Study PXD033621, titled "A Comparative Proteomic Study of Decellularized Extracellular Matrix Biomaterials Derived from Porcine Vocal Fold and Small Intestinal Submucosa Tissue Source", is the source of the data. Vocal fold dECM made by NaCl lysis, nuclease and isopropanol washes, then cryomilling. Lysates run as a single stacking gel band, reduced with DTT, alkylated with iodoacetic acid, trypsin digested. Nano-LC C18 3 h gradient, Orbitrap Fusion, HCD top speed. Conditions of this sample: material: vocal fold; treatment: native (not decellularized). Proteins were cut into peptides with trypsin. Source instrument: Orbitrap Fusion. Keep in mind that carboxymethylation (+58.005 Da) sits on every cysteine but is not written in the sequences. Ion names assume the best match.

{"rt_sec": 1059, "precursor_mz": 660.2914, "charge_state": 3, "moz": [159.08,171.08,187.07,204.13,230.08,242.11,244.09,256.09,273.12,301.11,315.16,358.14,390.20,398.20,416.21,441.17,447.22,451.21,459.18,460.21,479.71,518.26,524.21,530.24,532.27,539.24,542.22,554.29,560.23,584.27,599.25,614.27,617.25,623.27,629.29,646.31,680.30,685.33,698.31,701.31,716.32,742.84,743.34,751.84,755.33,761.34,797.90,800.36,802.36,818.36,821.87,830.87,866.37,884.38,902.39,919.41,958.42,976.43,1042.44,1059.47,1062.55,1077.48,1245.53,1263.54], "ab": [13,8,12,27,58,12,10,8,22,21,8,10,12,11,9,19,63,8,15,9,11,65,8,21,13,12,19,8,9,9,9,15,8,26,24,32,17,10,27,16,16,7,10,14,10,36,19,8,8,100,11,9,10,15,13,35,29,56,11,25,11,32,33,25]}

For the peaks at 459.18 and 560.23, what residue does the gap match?
Gap of 101.05 observed, consistent with residue mass 101.05 for threonine (T).

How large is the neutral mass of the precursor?
First m/z − 1.00728, then × 3: 1977.852 Da.

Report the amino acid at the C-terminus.
Lysine, written K.

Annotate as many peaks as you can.
y2 at 204.13, y4 at 390.20, y5 at 447.22, y6 at 518.26, y7 at 646.31, y8 at 761.34, y9 at 818.36, y10 at 919.41, y10(2+) at 460.21, y11 at 976.43, y12 at 1077.48, y12(2+) at 539.24, y14 at 1263.54, b3 at 230.08, b4 at 301.11, b5 at 358.14, b6 at 459.18, b7 at 560.23, b8 at 617.25, b9 at 716.32, b11 at 902.39, y3-18 at 315.16, y7-17 at 629.29, y8-18 at 743.34, y9-18 at 800.36, y10-18(2+) at 451.21, y11-18 at 958.42, y11-18(2+) at 479.71, y12-18 at 1059.47, y12-18(2+) at 530.24, y14-18 at 1245.53, y14-18(2+) at 623.27, y16-18(2+) at 701.31, y17-18(2+) at 751.84, y18-18(2+) at 802.36, y19-18(2+) at 830.87, b6-18 at 441.17, b7-18 at 542.22, b8-18 at 599.25, b9-18 at 698.31, b10-18 at 755.33, b11-18 at 884.38, b13-18 at 1042.44, a4 at 273.12, int. GT at 159.08, int. DA at 187.07, int. DQ at 244.09

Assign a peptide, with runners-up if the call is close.
* GGDAGTTGVGETGTGDQAGGEGK, 0.99

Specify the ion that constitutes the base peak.
The ion y9 accounts for m/z 818.36: the last 9 residues (GDQAGGEGK), charge 1+.

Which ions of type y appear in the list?
y2, y4, y5, y6, y7, y8, y9, y10, y11, y12 and y14.

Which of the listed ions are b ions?
b3, b4, b5, b6, b7, b8, b9 and b11.

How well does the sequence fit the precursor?
The expected m/z is 660.2910, making the error +0.6 ppm.